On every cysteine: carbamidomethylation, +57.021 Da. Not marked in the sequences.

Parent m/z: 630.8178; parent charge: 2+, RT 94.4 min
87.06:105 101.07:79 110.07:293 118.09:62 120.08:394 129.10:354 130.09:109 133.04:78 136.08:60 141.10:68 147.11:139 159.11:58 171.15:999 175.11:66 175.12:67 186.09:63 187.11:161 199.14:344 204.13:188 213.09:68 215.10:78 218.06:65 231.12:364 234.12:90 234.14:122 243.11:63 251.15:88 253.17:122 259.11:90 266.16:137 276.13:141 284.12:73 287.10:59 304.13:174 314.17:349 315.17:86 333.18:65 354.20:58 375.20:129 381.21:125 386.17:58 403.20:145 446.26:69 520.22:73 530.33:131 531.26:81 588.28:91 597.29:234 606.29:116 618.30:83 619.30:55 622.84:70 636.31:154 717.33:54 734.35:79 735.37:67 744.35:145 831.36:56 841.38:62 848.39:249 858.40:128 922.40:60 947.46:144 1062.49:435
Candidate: VVDVNQCLEGK, 0.99
Intensity explained: 49%
Bonds covered: 9 of 10
Source protein: Ras GTPase-activating-like protein IQGAP2 (IQGAP2, Q13576)
Organism: Homo sapiens
Peak identities: {"a2": 171.15, "y9": 1062.49, "y1-H2O": 129.10, "b3": 314.17, "b2": 199.14, "y7": 848.39, "y2": 204.13, "y2-NH3": 187.11, "y8": 947.46, "y1": 147.11, "y5": 606.29, "y1-NH3": 130.09, "imm N": 87.06, "y5-H2O": 588.28, "y3-H2O": 315.17, "imm Q": 101.07, "y6": 734.35, "VD internal": 215.10, "imm C(cam)": 133.04, "y4": 446.26, "y3": 333.18, "NQ internal": 243.11, "y6-NH3": 717.33}

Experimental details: Organism: Homo sapiens. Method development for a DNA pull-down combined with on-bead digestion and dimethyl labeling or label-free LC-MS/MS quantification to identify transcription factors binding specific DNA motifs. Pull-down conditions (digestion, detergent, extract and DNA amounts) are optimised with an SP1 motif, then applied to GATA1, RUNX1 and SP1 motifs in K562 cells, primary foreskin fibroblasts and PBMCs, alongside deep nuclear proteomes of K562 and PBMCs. The spectra were recorded with HCD fragmentation.